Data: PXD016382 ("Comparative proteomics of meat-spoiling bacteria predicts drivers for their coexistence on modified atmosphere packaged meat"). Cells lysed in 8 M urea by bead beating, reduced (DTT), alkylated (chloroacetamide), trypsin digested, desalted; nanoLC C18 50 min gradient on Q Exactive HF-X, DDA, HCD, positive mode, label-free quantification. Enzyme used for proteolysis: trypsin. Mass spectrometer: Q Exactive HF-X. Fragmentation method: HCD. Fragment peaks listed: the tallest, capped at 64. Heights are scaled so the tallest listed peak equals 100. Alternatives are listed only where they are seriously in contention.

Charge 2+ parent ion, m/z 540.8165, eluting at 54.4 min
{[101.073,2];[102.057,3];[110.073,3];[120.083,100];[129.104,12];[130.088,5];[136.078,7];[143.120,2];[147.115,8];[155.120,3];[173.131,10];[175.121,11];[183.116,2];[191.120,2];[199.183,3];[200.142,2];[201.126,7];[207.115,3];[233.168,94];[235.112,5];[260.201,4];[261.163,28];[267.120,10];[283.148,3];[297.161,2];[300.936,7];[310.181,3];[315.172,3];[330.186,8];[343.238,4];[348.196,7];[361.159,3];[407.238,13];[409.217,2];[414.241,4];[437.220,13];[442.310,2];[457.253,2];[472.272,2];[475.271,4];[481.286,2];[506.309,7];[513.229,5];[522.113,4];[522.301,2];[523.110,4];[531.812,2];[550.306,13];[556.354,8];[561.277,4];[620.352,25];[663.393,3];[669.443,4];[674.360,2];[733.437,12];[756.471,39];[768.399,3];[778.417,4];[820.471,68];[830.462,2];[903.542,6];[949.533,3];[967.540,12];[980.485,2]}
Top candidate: LFSINVM[Oxidation]LK
Match confidence: 99%
Next best: -
Modifications: oxidation on M7 | Error: +12.5 ppm | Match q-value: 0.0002 | Precursor neutral mass: 1079.618 Da | Order not shown by the fragments: none
Annotated peaks:
{[101.073,2] <none>;[102.057,3] <none>;[110.073,3] <none>;[120.083,100] <imm F>;[129.104,12] <y(1)-18>;[130.088,5] <y(1)-17>;[136.078,7] <none>;[143.120,2] <none>;[147.115,8] <y(1)>;[155.120,3] <none>;[173.131,10] <internal SI-28>;[175.121,11] <none>;[183.116,2] <internal SI-18>;[191.120,2] <none>;[199.183,3] <none>;[200.142,2] <none>;[201.126,7] <internal SI>;[207.115,3] <internal FS-28>;[233.168,94] <a(2)>;[235.112,5] <internal FS>;[260.201,4] <y(2)>;[261.163,28] <b(2)>;[267.120,10] <none>;[283.148,3] <none>;[297.161,2] <internal SIN-18>;[300.936,7] <none>;[310.181,3] <none>;[315.172,3] <internal SIN>;[330.186,8] <b(3)-18>;[343.238,4] <y(3)-64>;[348.196,7] <b(3)>;[361.159,3] <internal NVM[Oxidation]>;[407.238,13] <y(3)>;[409.217,2] <none>;[414.241,4] <internal SINV>;[437.220,13] <none>;[442.310,2] <y(4)-64>;[457.253,2] <none>;[472.272,2] <none>;[475.271,4] <y(8)-18^2>;[481.286,2] <none>;[506.309,7] <y(4)>;[513.229,5] <none>;[522.113,4] <none>;[522.301,2] <none>;[523.110,4] <none>;[531.812,2] <prec-18^2>;[550.306,13] <none>;[556.354,8] <y(5)-64>;[561.277,4] <none>;[620.352,25] <y(5)>;[663.393,3] <none>;[669.443,4] <none>;[674.360,2] <none>;[733.437,12] <y(6)>;[756.471,39] <y(7)-64>;[768.399,3] <none>;[778.417,4] <none>;[820.471,68] <y(7)>;[830.462,2] <none>;[903.542,6] <y(8)-64>;[949.533,3] <y(8)-18>;[967.540,12] <y(8)>;[980.485,2] <none>}